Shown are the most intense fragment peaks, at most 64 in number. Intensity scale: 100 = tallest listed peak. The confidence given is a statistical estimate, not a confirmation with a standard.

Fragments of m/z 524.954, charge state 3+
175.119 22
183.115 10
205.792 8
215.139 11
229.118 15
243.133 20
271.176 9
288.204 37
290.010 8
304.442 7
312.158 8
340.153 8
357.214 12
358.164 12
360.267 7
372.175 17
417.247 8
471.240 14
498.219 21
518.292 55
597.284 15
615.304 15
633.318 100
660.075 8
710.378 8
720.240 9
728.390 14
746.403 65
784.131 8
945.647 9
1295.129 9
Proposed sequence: IEEVLSGVLDTELR
Conf.: very strong, 99%
Chemical formula: C68H117N17O25
Monoisotopic mass: 1571.8407 Da
Share of listed intensity explained: 74%
Backbone bonds with an ion: 10 of 13
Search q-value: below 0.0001
Source protein: Protein SON (SON, P18583)
Position in protein: 65-78
Species: Homo sapiens
Neutral mass: 1571.840 Da
Fragment ions: 175.12 y1, 215.14 a2, 229.12 EV internal, 243.13 b2, 271.18 y2-NH3, 288.20 y2, 357.21 VLSG internal, 372.18 b3, 417.25 y3, 471.24 b4, 518.29 y4, 615.30 y5-H2O, 633.32 y5, 710.38 b7-H2O, 728.39 b7, 746.40 y6

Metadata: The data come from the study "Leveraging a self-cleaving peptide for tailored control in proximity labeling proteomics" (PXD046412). The biological source of the sample is Homo sapiens. The sample: material: cells; extract: streptavidin pull-down of biotinylated proteins. Digestion was done with trypsin. Data acquired on Q Exactive HF. Peaks come from MaxQuant's processed lists, in which most multiply charged fragments are given as 1+.